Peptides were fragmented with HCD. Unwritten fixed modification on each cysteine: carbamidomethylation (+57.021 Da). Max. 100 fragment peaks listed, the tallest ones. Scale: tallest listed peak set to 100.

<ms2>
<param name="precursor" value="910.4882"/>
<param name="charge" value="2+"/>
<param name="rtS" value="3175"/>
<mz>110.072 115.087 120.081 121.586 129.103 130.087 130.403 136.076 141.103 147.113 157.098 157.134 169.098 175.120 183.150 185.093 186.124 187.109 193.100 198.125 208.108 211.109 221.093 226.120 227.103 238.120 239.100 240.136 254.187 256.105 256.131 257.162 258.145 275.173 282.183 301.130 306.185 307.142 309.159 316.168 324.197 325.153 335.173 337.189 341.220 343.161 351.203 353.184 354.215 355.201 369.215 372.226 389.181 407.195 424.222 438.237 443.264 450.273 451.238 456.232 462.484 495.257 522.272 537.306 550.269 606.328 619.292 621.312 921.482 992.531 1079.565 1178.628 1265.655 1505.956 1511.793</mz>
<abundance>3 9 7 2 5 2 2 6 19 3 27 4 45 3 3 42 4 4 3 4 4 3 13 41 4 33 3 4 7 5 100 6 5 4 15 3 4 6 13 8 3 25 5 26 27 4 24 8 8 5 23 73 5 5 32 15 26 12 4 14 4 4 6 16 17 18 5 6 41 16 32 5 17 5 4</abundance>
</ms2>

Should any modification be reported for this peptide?
No, none.

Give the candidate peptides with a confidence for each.
SPAISVSVSAPAFYAPQK
Reliability: near certain, 99%

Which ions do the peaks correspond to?
y1: 147.113
y2: 275.173
y3: 372.226
y4: 443.264
y5: 606.328
y8: 921.482
y9: 992.531
y10: 1079.565
y11: 1178.628
y12: 1265.655
b2: 185.093
b3: 256.131
b4: 369.215
y1-H2O: 129.103
y1-NH3: 130.087
y2-H2O: 257.162
y2-NH3: 258.145
y3-H2O: 354.215
y3-NH3: 355.201
b3-H2O: 238.120
b4-H2O: 351.203
b5-H2O: 438.237
b6-H2O: 537.306
a2: 157.098
a4: 341.220
internal PA-CO: 141.103
internal PA: 169.098
internal SV: 187.109
internal PQ-CO: 198.125
internal PQ: 226.120
internal APA: 240.136
internal PAI: 282.183
internal PAF: 316.168
internal PAFYA: 550.269
imm. F: 120.081
imm. Y: 136.076

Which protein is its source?
Zyxin (ZYX, Q15942), residues 7 to 24.